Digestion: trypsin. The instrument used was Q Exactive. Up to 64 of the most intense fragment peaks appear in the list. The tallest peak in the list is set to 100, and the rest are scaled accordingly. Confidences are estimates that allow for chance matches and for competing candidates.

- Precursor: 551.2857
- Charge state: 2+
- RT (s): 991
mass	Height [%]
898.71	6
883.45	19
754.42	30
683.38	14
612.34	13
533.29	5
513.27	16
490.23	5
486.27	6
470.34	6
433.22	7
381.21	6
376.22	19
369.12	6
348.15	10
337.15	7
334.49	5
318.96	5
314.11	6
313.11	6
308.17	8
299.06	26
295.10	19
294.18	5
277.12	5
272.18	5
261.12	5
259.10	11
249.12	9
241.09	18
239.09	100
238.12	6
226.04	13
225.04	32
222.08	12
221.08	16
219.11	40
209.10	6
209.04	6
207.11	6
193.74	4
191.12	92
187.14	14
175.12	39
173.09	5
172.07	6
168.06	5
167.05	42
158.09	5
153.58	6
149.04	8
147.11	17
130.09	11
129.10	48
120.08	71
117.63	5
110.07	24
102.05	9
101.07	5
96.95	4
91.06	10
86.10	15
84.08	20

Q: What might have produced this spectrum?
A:
1. AFEAAVHAGTK (prob. 99%)

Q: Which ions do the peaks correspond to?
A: [(84.08, "imm K-NH3"), (102.05, "imm E"), (110.07, "imm H"), (120.08, "imm F"), (129.10, "y1-H2O"), (130.09, "y1-NH3"), (147.11, "y1"), (191.12, "a2"), (219.11, "b2"), (308.17, "int AVH"), (348.15, "b3"), (376.22, "y4"), (433.22, "y9-H2O^2+"), (490.23, "b5"), (513.27, "y5"), (612.34, "y6"), (683.38, "y7"), (754.42, "y8"), (883.45, "y9")]